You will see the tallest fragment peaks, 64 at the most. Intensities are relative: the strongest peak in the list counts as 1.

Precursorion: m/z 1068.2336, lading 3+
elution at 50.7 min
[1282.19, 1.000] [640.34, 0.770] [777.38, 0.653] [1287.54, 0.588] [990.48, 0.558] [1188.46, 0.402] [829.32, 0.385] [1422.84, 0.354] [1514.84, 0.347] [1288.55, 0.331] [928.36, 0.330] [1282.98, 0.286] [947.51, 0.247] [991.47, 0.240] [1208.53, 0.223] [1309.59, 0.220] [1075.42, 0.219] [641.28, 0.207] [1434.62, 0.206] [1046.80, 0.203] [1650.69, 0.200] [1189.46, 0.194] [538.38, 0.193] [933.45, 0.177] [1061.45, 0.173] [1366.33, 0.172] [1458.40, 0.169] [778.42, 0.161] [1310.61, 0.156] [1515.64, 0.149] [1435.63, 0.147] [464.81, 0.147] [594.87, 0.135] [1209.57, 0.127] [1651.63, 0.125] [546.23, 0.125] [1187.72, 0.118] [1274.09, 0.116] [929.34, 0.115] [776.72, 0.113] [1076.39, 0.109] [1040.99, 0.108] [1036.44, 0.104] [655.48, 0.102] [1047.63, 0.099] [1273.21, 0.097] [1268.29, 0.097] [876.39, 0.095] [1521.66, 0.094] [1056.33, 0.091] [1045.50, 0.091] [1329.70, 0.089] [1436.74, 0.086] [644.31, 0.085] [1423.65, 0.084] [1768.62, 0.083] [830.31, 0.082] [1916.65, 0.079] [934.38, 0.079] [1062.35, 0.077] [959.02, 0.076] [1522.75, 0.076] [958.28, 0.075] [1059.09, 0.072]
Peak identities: 464.81 -> b7(2+), 538.38 -> b8(2+), 546.23 -> b3, 594.87 -> b9(2+), 640.34 -> y6, 641.28 -> y6 isotope, 644.31 -> b10(2+), 655.48 -> y13(2+), 776.72 -> y15(2+), 777.38 -> y7, 778.42 -> y7 isotope, 829.32 -> b6, 830.31 -> b6 isotope, 876.39 -> y8, 928.36 -> b7, 929.34 -> b7 isotope, 933.45 -> y9, 934.38 -> y9 isotope, 947.51 -> b15(2+), 990.48 -> y10, 991.47 -> y10 isotope, 1061.45 -> y11, 1075.42 -> b8, 1076.39 -> b8 isotope, 1187.72 -> y22(2+), 1188.46 -> b9, 1189.46 -> b9 isotope, 1208.53 -> y12, 1209.57 -> y12 isotope, 1273.21 -> b22-H2O(2+), 1282.19 -> b22(2+), 1287.54 -> b10, 1288.55 -> b10 isotope, 1309.59 -> y13, 1310.61 -> y13 isotope, 1366.33 -> b24(2+), 1422.84 -> b25(2+), 1434.62 -> b11, 1435.63 -> b11 isotope, 1458.40 -> b26(2+), 1514.84 -> b27(2+), 1650.69 -> b13, 1651.63 -> b13 isotope, 1768.62 -> y17
Leading candidate: (tmt)-TNTPADVFIVFTDNETFAGGVHPAIALR
Estimated confidence: confident
Modifications: a TMT 6/10/11-plex tag on the N-terminus; Chemical formula: C143[13C]4H225N36[15N]O43; Calculated monoisotopic mass: 3201.6662 Da; Mass error: +4.0 ppm; Explained intensity: 83%; Bonds covered: 20 of 27; Protein's organism: Homo sapiens

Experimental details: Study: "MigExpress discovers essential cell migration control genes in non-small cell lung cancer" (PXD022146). Sample organism: Homo sapiens. Proteomes of 54 non-small cell lung cancer cell lines, classed by measured migration speed, were profiled to find genes whose expression differs between fast- and slow-migrating cells. Cell lines were multiplexed with TMT10plex together with a pooled reference, and each plex was fractionated before LC-MS. Sample conditions: material: cultured cells (cell lysate); medium: RPMI with 10% FBS. The digesting enzyme was trypsin. Note that the data were acquired on Orbitrap Fusion Lumos with CID fragmentation. Low-resolution MS/MS; allow 0.5 m/z on fragment masses.